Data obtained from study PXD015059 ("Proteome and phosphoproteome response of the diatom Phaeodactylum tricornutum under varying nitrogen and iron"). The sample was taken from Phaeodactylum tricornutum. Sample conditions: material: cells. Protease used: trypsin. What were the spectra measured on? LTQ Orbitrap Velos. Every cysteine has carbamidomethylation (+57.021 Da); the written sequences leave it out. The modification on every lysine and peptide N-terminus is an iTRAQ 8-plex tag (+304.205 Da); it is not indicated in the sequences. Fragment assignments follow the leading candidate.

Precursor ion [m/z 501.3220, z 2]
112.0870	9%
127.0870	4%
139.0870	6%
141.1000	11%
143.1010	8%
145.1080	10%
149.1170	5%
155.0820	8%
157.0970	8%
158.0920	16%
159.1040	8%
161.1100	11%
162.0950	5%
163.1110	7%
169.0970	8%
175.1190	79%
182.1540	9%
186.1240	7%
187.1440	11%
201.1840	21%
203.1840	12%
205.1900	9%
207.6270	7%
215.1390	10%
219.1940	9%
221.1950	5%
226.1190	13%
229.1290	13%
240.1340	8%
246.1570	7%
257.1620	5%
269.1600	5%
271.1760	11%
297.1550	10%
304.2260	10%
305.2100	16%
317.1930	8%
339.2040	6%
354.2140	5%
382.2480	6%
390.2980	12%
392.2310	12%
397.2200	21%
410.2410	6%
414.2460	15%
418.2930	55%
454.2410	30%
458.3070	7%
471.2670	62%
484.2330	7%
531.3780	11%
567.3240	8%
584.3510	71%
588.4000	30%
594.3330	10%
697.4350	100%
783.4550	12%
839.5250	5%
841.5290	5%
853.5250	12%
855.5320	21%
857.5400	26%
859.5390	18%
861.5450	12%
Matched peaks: 175.1190 -> y1 +R | 246.1570 -> y2 +A | 317.1930 -> y3 +A | 414.2460 -> y4 +P | 207.6270 -> y4^2 | 471.2670 -> y5 +G | 584.3510 -> y6 +L | 418.2930 -> b1 +I | 531.3780 -> b2 +L | 588.4000 -> b3 +G | 158.0920 -> y1-NH3 | 229.1290 -> y2-NH3 | 397.2200 -> y4-NH3 | 454.2410 -> y5-NH3 | 567.3240 -> y6-NH3 | 390.2980 -> a1 | 127.0870 -> GP-CO internal | 155.0820 -> GP internal | 169.0970 -> PA internal | 226.1190 -> GPA internal | 240.1340 -> PAA internal | 297.1550 -> GPAA internal | 339.2040 -> LGPA internal | 112.0870 -> imm R-NH3 | 305.2100 -> tag ion
Putative peptide: ILGPAAR
Estimated probability: 0.99
Mods: only the fixed ones
Chemical formula: C38[13C]7H80N13[15N]O11
Mass error: -4.2 ppm
Protein: Uncharacterized protein (PHATRDRAFT_47811, B7G500)
Position in protein: 217-223
Species: Phaeodactylum tricornutum
Observed mass: 1000.629 Da
Residues whose order the peaks leave open: none